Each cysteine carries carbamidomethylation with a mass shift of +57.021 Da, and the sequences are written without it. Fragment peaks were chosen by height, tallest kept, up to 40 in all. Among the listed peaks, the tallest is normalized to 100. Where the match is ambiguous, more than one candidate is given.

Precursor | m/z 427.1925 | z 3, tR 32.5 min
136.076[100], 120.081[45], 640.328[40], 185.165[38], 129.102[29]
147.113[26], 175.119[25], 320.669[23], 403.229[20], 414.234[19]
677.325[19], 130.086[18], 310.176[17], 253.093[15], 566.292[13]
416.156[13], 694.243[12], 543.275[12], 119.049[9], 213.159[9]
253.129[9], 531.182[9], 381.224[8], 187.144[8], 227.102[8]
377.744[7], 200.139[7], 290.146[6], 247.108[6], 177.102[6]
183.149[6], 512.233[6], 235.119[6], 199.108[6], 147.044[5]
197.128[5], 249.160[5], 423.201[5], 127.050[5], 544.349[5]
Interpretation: YDHYDYLYK
Certainty: 99%
Elemental formula: C62H78N12O18
Theoretical neutral mass: 1278.5557 Da
Error: -0.0 ppm
Explained intensity: 35%
Backbone bonds with an ion: 4 of 8
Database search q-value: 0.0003
Peaks accounted for: 147.113 -> y1+, 310.176 -> y2+, 416.156 -> b3+, 694.243 -> b5+, 129.102 -> y1-H2O+, 130.086 -> y1-NH3+, 531.182 -> int DHYD, 136.076 -> Imm-Y

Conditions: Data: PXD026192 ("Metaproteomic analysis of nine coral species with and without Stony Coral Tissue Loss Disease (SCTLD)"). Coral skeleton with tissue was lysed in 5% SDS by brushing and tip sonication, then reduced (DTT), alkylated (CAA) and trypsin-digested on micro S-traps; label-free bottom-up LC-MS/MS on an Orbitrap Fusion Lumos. Sample conditions: organism: Dichocoenia stokesii; material: coral nubbin (tissue with skeleton). Digestion: trypsin. Instrument: Orbitrap Fusion Lumos.